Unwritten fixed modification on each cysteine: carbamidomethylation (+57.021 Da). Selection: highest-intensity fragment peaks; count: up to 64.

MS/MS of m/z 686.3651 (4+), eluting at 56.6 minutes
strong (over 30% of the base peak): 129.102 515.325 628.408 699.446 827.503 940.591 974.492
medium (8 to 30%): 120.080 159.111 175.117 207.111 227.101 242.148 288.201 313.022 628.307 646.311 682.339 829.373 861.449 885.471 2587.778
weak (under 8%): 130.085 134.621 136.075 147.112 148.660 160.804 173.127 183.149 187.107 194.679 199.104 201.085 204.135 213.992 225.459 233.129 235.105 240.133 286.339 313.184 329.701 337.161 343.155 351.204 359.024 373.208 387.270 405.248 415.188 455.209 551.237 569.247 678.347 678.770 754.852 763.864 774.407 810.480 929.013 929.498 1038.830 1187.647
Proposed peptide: AEKPLFSSNPELDNLM(ox)IQAIQVLR
How sure: good, 90%
Elemental formula: C121H200N32O38S; Error: -4.0 ppm; Bond coverage: 10 of 23; Observed mass: 2741.431 Da; Order not shown by the fragments: A1-E2, K3-N9, P10-M16
Fragment matches:
ion	m/z
immonium F	120.08
y1	175.12
internal PE-CO	199.10
b2	201.09
internal FS-CO	207.11
internal PE	227.10
internal FS	235.11
internal IQ	242.15
y2	288.20
internal IQA	313.18
y3	387.27
internal PELD	455.21
y4	515.33
y5	628.41
internal PLFSSN	646.31
internal PELDNL	682.34
y6	699.45
y7-NH3	810.48
y7	827.50
y8	940.59
b9	974.49

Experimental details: This sample is of Homo sapiens origin. Protease for the digest: trypsin. Fragmentation by HCD.